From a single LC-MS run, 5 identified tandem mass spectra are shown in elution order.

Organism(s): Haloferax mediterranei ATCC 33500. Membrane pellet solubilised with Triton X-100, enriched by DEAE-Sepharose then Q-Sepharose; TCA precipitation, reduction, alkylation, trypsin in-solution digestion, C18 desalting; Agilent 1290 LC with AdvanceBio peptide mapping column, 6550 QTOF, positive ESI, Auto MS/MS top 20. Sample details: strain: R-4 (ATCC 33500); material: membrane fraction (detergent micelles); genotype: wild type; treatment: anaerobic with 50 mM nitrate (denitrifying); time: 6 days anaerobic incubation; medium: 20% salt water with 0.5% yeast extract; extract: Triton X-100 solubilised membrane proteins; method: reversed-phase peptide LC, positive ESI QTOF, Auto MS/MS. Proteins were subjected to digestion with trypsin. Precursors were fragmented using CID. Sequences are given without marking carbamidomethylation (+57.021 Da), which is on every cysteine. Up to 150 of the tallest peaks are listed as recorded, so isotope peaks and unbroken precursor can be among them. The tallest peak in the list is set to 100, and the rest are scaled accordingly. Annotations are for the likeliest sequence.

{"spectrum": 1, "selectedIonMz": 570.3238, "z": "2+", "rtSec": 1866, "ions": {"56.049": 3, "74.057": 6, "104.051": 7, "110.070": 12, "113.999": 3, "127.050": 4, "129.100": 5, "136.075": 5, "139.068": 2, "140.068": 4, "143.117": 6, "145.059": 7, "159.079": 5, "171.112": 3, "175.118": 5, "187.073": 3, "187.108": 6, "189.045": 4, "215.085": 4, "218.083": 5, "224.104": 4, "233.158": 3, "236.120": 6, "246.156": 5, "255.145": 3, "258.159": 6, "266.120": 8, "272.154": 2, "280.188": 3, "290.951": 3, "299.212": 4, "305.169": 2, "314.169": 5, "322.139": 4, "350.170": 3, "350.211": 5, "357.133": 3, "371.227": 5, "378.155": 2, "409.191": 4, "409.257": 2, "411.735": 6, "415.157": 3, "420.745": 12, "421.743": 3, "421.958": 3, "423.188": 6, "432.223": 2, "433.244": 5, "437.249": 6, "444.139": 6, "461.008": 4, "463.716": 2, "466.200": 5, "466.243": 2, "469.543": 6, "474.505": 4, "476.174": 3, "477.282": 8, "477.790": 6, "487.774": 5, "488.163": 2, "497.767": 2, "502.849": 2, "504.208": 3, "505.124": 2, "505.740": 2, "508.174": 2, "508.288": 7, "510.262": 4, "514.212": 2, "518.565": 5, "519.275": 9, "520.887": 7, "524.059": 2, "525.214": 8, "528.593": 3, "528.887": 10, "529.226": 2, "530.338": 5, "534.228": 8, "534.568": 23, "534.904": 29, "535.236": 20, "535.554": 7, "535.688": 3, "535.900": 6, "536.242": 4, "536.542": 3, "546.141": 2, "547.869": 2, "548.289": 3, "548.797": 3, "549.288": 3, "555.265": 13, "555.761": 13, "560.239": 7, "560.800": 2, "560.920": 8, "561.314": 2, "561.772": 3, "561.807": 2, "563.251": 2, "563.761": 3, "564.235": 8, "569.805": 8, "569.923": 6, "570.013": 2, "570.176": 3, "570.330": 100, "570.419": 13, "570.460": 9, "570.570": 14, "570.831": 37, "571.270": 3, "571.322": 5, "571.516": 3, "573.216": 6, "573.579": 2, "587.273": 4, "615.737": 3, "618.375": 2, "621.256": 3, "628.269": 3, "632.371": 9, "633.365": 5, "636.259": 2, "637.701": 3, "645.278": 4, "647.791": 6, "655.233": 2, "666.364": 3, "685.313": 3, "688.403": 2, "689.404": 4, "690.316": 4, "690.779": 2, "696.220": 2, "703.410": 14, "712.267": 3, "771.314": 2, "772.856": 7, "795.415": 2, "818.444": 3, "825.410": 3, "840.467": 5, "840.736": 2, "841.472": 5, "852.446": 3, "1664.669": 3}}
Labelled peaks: 110.07 -> immonium H; 175.12 -> y1; 187.11 -> b2; 409.26 -> a4; 411.74 -> y8-18^2; 420.75 -> y8^2; 437.25 -> b4; 477.28 -> y9^2; 508.29 -> b5; 570.33 -> precursor^2; 632.37 -> y6; 666.36 -> b7; 703.41 -> y7; 840.47 -> y8; 841.47 -> y8 isotope
Best candidate: SVLHAGTTVVR (highly likely, 90%)
Mods: none; Bond coverage: 6 of 10; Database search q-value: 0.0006; Neutral mass: 1138.633 Da

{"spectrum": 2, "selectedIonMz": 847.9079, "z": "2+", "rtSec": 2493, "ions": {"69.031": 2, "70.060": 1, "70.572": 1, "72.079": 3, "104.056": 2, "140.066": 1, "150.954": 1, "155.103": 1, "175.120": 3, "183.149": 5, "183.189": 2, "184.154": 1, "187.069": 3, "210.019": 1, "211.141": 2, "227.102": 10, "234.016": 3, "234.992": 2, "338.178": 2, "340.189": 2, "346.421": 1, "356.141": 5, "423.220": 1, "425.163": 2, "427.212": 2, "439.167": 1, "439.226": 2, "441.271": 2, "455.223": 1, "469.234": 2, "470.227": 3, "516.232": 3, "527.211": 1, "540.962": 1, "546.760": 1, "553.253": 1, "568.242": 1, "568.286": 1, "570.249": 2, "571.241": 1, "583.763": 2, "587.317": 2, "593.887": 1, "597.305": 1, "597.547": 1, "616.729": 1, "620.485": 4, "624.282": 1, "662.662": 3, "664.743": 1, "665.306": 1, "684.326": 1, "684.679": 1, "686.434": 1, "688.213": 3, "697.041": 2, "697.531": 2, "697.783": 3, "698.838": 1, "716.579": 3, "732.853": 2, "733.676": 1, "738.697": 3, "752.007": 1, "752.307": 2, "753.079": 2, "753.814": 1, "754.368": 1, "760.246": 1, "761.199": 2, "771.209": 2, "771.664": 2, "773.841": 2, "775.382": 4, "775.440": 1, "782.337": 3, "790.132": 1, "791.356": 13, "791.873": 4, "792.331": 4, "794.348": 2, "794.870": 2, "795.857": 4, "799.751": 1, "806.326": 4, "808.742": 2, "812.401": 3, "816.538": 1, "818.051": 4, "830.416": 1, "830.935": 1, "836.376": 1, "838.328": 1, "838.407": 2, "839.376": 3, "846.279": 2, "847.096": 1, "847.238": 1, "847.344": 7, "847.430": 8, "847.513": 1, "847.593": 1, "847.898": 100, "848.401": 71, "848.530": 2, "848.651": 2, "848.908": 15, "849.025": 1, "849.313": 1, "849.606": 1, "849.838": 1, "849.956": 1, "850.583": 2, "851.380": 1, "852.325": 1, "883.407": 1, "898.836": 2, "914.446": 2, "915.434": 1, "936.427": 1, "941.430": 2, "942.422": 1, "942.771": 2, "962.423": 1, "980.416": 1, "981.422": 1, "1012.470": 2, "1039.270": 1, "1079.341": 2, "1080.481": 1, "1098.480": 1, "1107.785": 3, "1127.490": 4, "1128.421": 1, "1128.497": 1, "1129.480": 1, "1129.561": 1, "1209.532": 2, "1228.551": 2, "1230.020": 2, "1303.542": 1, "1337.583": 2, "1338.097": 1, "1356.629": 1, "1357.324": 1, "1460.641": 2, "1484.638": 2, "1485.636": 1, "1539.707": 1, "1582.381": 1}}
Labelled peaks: 72.08 -> immonium V; 175.12 -> y1; 183.15 -> a2; 184.15 -> a2 isotope; 211.14 -> b2; 338.18 -> y2; 340.19 -> b3; 439.23 -> y3; 469.23 -> b4; 568.29 -> b5; 597.31 -> y5; 665.31 -> b6-18; 754.37 -> b7; 782.34 -> y14-18^2; 791.36 -> y14^2; 812.40 -> y7; 839.38 -> precursor-17^2; 847.90 -> precursor^2; 848.40 -> precursor^2 isotope; 848.91 -> precursor^2 2nd isotope; 883.41 -> b8; 941.43 -> y8; 980.42 -> b9-17; 981.42 -> b9-17 isotope; 1012.47 -> y9; 1080.48 -> b10-18; 1098.48 -> b10; 1127.49 -> y10; 1128.50 -> y10 isotope; 1209.53 -> y11-17; 1337.58 -> y12-18; 1484.64 -> y13; 1485.64 -> y13 isotope
Best candidate: LPEEVDAENTSATYR (highly likely, 90%)
Mods: none; Bond coverage: 12 of 14; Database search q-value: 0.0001; Taxon: Haloferax mediterranei; Neutral mass: 1693.801 Da

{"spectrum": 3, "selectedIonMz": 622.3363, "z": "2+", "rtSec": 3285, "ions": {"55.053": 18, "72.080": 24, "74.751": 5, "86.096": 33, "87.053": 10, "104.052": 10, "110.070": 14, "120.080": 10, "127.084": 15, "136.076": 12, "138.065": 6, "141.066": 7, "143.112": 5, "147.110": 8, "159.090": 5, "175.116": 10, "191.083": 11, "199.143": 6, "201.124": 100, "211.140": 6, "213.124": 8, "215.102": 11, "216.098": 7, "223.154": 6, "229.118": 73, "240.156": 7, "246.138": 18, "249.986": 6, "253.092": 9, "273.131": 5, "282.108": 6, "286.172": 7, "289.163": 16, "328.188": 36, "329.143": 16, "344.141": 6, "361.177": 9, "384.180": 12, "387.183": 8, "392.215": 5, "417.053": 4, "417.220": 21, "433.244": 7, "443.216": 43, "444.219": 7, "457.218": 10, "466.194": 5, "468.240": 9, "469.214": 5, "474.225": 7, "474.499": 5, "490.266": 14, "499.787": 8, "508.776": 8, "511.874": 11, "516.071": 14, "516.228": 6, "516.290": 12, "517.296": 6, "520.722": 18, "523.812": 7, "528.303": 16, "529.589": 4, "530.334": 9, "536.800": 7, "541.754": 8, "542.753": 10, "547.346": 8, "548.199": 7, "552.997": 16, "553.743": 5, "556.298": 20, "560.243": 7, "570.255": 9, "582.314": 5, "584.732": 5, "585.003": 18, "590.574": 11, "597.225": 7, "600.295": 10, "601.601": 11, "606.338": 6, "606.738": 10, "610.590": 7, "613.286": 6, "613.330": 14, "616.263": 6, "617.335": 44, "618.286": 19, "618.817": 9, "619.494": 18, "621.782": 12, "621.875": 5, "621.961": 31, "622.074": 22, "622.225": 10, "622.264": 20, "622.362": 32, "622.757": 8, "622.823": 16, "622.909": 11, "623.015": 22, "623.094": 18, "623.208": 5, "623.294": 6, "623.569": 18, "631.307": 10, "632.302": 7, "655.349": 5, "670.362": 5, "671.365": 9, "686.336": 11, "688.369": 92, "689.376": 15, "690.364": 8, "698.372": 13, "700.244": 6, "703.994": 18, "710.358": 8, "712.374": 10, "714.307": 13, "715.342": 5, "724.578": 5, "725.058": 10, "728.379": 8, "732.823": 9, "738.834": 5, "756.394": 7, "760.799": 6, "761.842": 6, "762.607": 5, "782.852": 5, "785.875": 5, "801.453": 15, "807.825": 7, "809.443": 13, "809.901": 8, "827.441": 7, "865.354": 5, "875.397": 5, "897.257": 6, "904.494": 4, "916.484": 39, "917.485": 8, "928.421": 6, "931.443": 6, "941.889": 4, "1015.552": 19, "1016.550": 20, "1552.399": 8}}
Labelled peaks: 72.08 -> immonium V; 86.10 -> immonium L/I; 175.12 -> y1; 201.12 -> a2; 215.10 -> internal VD; 229.12 -> b2; 289.16 -> y2; 328.19 -> b3; 417.22 -> y3; 443.22 -> b4; 444.22 -> b4 isotope; 516.29 -> y4; 517.30 -> y4 isotope; 528.30 -> a5; 556.30 -> b5; 613.33 -> precursor-18^2; 617.34 -> y5; 670.36 -> y6-18; 688.37 -> y6; 689.38 -> y6 isotope; 710.36 -> b7-18; 728.38 -> b7; 801.45 -> y7; 809.44 -> b8-18; 827.44 -> b8; 916.48 -> y8; 917.49 -> y8 isotope; 1015.55 -> y9; 1016.55 -> y9 isotope
Best candidate: DIVDIATVQNR (almost certain, 99%)
Mods: none; Bond coverage: 9 of 10; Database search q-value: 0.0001; Taxon: Haloferax mediterranei; Neutral mass: 1242.658 Da

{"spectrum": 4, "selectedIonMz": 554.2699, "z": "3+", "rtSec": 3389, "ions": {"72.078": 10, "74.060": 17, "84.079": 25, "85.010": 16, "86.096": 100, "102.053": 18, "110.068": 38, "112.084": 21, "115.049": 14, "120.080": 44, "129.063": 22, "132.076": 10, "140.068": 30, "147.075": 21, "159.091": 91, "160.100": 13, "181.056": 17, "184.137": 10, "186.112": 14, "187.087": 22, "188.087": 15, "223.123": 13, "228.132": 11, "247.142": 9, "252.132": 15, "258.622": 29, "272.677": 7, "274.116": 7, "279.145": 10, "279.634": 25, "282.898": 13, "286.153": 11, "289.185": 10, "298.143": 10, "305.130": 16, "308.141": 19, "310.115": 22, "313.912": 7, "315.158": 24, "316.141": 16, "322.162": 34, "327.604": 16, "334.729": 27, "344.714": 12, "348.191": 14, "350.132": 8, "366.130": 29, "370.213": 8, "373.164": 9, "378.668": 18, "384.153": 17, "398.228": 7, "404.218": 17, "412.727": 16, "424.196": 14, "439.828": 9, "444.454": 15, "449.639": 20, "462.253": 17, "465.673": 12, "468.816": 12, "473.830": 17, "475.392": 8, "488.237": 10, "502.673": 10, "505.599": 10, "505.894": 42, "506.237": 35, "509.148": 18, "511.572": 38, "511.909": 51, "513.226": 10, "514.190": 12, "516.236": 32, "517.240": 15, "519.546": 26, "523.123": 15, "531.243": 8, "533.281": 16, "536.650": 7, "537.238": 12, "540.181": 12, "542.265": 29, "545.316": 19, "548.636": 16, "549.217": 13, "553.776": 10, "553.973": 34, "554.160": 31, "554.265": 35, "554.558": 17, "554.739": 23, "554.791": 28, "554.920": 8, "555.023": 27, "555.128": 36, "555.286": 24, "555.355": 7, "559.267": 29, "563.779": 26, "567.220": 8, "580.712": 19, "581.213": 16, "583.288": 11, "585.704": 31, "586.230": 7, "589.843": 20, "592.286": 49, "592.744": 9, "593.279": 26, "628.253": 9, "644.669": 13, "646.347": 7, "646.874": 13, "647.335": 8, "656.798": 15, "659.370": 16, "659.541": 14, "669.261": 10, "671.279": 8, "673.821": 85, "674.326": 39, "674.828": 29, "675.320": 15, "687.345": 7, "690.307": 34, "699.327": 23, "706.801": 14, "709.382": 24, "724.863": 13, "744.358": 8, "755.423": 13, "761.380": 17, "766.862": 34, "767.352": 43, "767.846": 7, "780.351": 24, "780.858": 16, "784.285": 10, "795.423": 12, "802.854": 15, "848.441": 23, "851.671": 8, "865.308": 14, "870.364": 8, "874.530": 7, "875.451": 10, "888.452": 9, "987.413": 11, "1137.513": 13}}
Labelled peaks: 74.06 -> immonium T; 86.10 -> immonium L/I; 159.09 -> immonium W; 310.12 -> internal GDH; 511.57 -> y12^3; 511.91 -> y12^3 isotope; 554.27 -> precursor^3; 563.78 -> y9^2; 583.29 -> y10-18^2; 592.29 -> y10^2; 646.35 -> y5; 673.82 -> y11^2; 674.33 -> y11^2 isotope; 674.83 -> y11^2 2nd isotope; 744.36 -> y6-17; 761.38 -> y6; 766.86 -> y12^2
Best candidate: GAWYGDHLDELQTR (highly likely, 90%)
Mods: none; Bond coverage: 6 of 13; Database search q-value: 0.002; Taxon: Haloferax mediterranei; Neutral mass: 1659.788 Da

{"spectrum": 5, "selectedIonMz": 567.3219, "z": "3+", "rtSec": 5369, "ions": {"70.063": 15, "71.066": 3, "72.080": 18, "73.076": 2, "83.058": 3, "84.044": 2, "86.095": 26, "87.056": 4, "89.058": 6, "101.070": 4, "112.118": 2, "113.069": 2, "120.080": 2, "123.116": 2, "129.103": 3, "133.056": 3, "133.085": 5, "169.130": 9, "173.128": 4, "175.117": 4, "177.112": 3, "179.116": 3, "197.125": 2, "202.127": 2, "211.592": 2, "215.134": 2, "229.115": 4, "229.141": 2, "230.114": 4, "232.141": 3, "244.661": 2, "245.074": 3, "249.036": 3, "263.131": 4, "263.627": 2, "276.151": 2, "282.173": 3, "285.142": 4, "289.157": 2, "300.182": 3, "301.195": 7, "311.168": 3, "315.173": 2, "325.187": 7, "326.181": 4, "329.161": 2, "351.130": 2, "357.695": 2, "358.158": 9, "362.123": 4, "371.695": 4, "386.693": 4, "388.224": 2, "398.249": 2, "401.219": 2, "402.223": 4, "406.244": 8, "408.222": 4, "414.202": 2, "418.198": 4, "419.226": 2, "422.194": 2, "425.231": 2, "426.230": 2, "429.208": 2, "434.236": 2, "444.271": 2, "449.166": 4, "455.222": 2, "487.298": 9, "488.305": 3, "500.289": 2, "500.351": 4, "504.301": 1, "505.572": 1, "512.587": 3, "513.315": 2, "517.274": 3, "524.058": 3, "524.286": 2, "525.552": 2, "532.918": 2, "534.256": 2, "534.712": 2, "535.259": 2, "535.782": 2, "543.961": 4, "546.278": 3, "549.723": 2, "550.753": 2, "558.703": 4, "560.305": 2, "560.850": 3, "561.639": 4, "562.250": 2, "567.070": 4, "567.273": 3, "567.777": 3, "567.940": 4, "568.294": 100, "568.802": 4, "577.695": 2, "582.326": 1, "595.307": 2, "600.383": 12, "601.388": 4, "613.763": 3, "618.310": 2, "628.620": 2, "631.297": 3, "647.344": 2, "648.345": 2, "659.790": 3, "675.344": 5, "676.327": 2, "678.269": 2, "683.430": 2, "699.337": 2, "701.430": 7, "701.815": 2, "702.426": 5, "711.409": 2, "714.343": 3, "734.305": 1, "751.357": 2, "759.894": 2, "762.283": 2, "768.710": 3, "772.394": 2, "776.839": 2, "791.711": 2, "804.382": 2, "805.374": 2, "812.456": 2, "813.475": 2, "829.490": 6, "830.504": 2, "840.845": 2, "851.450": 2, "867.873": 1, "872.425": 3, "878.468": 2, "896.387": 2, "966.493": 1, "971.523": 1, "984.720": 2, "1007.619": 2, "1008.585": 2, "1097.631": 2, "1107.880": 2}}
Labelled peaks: 70.06 -> immonium P; 71.07 -> immonium P isotope; 72.08 -> immonium V; 84.04 -> immonium E-18; 86.10 -> immonium L/I; 87.06 -> immonium N; 101.07 -> immonium Q; 120.08 -> immonium F; 175.12 -> y1; 229.12 -> b2; 289.16 -> y2; 325.19 -> internal PVQ; 358.16 -> b3; 388.22 -> y3; 406.24 -> y7-18^2; 449.17 -> internal DEFG; 487.30 -> y4; 488.31 -> y4 isotope; 504.30 -> y9-18^2; 513.32 -> y9^2; 534.26 -> a5; 560.85 -> y10-18^2; 561.64 -> precursor-17^3; 562.25 -> b5; 600.38 -> y5; 601.39 -> y5 isotope; 647.34 -> a6; 675.34 -> b6; 683.43 -> y6-18; 701.43 -> y6; 772.39 -> b7; 812.46 -> y7-17; 829.49 -> y7; 1008.59 -> y9-17
Best candidate: LDEFGIPVQTLVVNR (almost certain, 99%)
Mods: none; Bond coverage: 12 of 14; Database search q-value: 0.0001; Taxon: Haloferax mediterranei; Neutral mass: 1698.944 Da